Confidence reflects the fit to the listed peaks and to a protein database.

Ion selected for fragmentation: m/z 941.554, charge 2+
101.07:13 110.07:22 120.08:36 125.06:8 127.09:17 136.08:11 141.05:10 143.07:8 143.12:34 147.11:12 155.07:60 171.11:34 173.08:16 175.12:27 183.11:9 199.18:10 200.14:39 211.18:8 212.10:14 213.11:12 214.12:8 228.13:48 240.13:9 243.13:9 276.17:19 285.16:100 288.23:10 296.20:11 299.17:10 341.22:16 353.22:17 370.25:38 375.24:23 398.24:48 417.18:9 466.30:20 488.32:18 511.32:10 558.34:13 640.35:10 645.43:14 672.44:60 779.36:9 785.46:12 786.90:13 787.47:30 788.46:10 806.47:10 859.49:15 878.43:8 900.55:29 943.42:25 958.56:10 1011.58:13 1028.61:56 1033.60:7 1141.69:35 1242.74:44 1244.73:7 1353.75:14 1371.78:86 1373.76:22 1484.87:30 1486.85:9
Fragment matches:
285.16	b3
1371.78	y12
672.44	y6
1028.61	y9
398.24	b4
228.13	internal-LN
1242.74	y11
200.14	internal-LN-CO
370.25	a4
1141.69	y10
143.12	a2
171.11	b2
1484.87	y13
787.47	y7
900.55	y8
175.12	y1
375.24	y3
276.17	y2
488.32	y4
341.22	internal-LNL
101.07	imm Q
1011.58	y9-NH3
511.32	b5
243.13	internal-IE
Best candidate: GLNLIETLQLDALLVTR (0.99)
Modified residues: none
Intensity explained: 61%
Backbone bonds with an ion: 14 of 16
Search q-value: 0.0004
From protein: Bifunctional protein HldE (hldE, A0A291IDW9)
Protein positions: 214-230

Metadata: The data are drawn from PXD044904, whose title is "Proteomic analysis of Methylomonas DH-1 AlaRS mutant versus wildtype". The sample material stems from Methylomonas sp. Conditions of this sample: strain: DH-1; material: cells; medium: nitrate mineral salts medium with 20% methane. Proteolytic enzyme: trypsin. Fragment spectra were generated by HCD and measured on Q Exactive Plus.